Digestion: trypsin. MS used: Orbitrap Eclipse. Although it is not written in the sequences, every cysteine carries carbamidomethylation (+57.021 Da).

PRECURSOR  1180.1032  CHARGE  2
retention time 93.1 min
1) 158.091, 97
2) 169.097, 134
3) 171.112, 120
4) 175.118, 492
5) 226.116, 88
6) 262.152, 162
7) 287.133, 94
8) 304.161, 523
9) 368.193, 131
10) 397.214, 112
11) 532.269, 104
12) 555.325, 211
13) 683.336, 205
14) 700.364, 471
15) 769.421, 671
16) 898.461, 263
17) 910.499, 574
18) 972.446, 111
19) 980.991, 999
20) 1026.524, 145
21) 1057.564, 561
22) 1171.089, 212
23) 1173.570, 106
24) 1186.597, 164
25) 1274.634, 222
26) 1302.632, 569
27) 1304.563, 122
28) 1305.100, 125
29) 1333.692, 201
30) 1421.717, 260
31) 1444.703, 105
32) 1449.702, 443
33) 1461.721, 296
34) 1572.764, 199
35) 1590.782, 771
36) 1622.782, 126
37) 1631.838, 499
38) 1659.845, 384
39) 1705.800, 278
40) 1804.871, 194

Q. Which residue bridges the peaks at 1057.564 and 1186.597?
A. Observed 129.033, residue mass 129.043, matched to glutamate (E).

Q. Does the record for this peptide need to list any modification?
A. None.

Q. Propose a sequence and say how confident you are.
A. AVLDRVDEQFEFPLPAVEER
Chance of being right: 0.99
Other contenders: none in contention

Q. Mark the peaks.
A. 980.991 y16^2, 1590.782 y13, 769.421 b7, 910.499 y8, 1302.632 b11, 1057.564 y9, 304.161 y2, 1631.838 a14, 175.118 y1, 700.364 y6, 1449.702 b12, 1659.845 b14, 1461.721 y12, 1705.800 y14, 898.461 b8, 1274.634 a11, 1171.089 precursor-H2O^2, 555.325 b5, 683.336 y6-NH3, 1333.692 y11, 1572.764 y13-H2O, 1804.871 y15, 1186.597 y10, 1026.524 b9, 169.097 internal PA, 171.112 b2, 1444.703 y12-NH3, 532.269 y4, 158.091 y1-NH3, 287.133 y2-NH3

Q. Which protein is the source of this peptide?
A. ATPase, AAA family protein (TGME49_234420, A0A125YNK2), residues 459 to 478.

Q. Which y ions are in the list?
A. y1, y2, y4, y6, y8, y9, y10, y11, y12, y13, y14, y15 and y16.